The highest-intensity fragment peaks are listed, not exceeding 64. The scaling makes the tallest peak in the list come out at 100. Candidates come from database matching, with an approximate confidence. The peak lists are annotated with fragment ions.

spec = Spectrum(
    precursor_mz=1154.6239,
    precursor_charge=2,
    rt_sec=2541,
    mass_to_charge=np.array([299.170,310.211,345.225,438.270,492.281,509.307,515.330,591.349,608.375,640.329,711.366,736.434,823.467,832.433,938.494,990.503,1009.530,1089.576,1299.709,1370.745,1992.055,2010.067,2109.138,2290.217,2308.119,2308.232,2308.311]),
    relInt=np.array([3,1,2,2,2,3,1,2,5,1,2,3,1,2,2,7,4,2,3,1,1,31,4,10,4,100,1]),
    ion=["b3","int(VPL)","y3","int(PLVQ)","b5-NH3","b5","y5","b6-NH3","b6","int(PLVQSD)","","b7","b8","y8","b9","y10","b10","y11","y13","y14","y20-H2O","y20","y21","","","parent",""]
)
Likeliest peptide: QAVPLVQSDAPLVGTGMEAVVAR (confidence 99%)
Mods: none
Monoisotopic mass: 2307.2257 Da
Mass error: +3.3 ppm
Intensity explained: 91%
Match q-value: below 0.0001
Protein match: DNA-directed RNA polymerase subunit beta (rpoB, B8GZW7)
Protein's organism: Caulobacter vibrioides
Measured neutral mass: 2307.233 Da

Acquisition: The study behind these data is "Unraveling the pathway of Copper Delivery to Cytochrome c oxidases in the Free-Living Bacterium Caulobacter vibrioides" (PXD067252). Organism(s): Caulobacter vibrioides NA1000. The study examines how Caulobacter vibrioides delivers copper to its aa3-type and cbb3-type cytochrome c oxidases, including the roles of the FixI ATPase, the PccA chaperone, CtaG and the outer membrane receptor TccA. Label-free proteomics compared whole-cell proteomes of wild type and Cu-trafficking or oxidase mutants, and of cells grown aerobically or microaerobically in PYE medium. Recorded for this sample: strain: NA1000; material: whole cells. The enzyme used for digestion was trypsin. The mass spectrometer was timsTOF Pro.